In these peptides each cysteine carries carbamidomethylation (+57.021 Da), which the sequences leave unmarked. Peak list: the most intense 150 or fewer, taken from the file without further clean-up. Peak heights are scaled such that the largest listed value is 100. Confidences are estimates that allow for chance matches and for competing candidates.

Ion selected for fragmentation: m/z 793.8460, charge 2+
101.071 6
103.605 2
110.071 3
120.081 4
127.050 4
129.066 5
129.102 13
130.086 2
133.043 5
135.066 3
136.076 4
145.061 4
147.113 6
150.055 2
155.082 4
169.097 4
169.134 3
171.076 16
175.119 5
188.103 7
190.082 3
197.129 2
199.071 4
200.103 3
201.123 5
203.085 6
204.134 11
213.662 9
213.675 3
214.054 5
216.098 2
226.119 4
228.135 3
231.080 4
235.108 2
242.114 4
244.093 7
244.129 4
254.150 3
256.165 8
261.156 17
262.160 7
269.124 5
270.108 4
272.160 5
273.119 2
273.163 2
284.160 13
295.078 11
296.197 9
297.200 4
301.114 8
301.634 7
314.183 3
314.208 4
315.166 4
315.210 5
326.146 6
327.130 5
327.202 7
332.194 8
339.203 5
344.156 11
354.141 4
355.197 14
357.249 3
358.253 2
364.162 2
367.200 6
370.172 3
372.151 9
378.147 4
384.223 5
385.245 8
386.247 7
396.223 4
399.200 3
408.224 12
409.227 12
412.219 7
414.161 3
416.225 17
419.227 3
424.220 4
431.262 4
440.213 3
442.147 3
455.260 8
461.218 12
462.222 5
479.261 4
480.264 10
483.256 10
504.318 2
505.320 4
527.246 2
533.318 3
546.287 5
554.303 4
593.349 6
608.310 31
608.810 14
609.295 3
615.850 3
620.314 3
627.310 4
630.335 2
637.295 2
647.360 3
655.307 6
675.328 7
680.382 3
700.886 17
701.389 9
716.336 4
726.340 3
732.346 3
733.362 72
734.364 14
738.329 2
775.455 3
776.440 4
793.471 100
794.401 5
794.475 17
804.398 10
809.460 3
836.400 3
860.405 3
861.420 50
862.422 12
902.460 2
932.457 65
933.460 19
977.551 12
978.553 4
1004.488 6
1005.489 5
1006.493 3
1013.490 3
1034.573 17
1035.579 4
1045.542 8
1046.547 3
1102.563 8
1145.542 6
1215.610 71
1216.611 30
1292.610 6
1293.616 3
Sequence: M(ox)M(ox)FDQNIEDVQGK (0.90)
Formula: C65H103N17O25S2
Calculated monoisotopic mass: 1585.6752 Da
Mass error: +1.4 ppm
Explained intensity: 9%
Bond coverage: 9 of 12
Precursor neutral mass: 1585.677 Da
Order taken from the database: D4-Q5, N6-I7
Fragment assignments:
immonium Q	101.071
immonium F	120.081
y1-H2O	129.102
y1-NH3	130.086
y1	147.113
y2	204.134
b2-CH4SO	231.080
b2	295.078
y3-H2O	314.183
y3-NH3	315.166
y3	332.194
b3-CH4SO	378.147
y4	431.262
b3	442.147
y5	546.287
y6	675.328
y8	902.460
y9-NH3	1013.490
y10	1145.542
y11	1292.610
y11 isotope	1293.616

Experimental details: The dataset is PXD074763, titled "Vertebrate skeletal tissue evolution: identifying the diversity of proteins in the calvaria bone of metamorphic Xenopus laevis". The sample material stems from Xenopus laevis. Conditions of this sample: material: calvaria bone (frontoparietal); time: stage NF60 (metamorphic tadpole). Digestion was done with trypsin. The instrument was Q Exactive HF-X, and the fragmentation method was HCD.